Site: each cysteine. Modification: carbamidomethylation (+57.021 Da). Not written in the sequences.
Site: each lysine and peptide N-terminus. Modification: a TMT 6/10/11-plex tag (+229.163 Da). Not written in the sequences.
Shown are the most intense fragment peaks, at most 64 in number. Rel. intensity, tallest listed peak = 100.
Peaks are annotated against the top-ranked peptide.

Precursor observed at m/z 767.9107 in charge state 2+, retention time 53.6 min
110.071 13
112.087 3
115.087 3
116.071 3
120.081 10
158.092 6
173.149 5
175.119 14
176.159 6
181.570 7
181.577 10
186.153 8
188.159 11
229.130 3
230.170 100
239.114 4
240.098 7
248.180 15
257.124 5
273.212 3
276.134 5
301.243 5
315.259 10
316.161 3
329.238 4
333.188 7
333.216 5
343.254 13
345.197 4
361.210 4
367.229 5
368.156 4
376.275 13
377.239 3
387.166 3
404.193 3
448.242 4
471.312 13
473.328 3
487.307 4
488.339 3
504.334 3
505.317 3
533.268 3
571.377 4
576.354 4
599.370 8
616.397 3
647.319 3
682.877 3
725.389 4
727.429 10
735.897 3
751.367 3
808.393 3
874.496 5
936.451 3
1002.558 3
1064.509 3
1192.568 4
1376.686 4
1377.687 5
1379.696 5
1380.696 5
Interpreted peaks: 175.119: y1, 333.188: y3, 533.268: y5, 808.393: y7, 936.451: y8, 1064.509: y9, 1192.568: y10, 343.254: b1, 471.312: b2, 599.370: b3, 727.429: b4, 874.496: b5, 1002.558: b6, 158.092: y1-NH3, 229.130: y2-NH3, 316.161: y3-NH3, 315.259: a1, 571.377: a3, 404.193: int(QQF), 112.087: immonium R-NH3, 120.081: immonium F, 230.170: cleaved tag
Suggested sequence: LQQQFQAESAR
Probability correct: 0.99
Calculated monoisotopic mass: 1533.8102 Da; Precursor error: -2.2 ppm; Intensity explained: 52%; Cleavages seen: 8 of 10; Taxon: Mus musculus; Stretches of unproven order: A7-E8, S9-A10

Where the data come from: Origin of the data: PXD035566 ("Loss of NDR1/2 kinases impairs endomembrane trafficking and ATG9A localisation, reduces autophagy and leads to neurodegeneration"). Taxonomy: Mus musculus. Protease: trypsin. The peptide ions were fragmented by HCD; the mass spectrometer was Orbitrap Eclipse.